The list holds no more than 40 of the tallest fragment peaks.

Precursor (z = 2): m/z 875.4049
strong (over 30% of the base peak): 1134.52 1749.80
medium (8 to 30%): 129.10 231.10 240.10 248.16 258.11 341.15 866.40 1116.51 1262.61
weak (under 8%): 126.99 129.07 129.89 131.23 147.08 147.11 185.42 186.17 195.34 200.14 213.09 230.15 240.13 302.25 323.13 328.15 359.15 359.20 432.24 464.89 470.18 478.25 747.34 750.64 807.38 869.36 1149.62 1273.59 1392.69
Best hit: EQTEKPETEAETETK (confidence 99%)
Modified residues: none | Explained intensity: 83% | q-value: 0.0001 | Protein: Uncharacterized protein LOC113505176 (LOC113505176, A0A7E5WTE2) | Residues: 11-25 | Organism: Trichoplusia ni | Precursor neutral mass: 1748.795 Da
Ion assignments:
129.10  y1-H2O
147.11  y1
213.09  int(TE-H2O)
230.15  y2-H2O
231.10  int(TE)
240.10  b2-H2O
248.16  y2
258.11  b2
328.15  int(PET)
341.15  b3-H2O
359.20  y3-H2O
470.18  b4-H2O
478.25  y4
807.38  y7
866.40  p-H2O^2+
1116.51  y10-H2O
1134.52  y10
1262.61  y11
1749.80  p

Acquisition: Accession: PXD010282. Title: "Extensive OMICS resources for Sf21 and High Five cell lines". Organisms in this study: Spodoptera frugiperda and Trichoplusia ni. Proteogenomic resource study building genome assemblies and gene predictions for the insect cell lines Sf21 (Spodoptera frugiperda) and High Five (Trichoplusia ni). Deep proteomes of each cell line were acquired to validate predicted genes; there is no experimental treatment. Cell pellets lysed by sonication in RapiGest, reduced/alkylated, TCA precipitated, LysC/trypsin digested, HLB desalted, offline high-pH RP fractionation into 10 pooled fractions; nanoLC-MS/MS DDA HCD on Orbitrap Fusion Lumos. The sample: strain: High Five; material: cells; extract: tryptic peptides, high pH reversed-phase prefractionated; method: MaxQuant Andromeda peak list, HCD FTMS. The enzyme used for digestion was trypsin. Peaks come from MaxQuant's processed lists, in which most multiply charged fragments are given as 1+.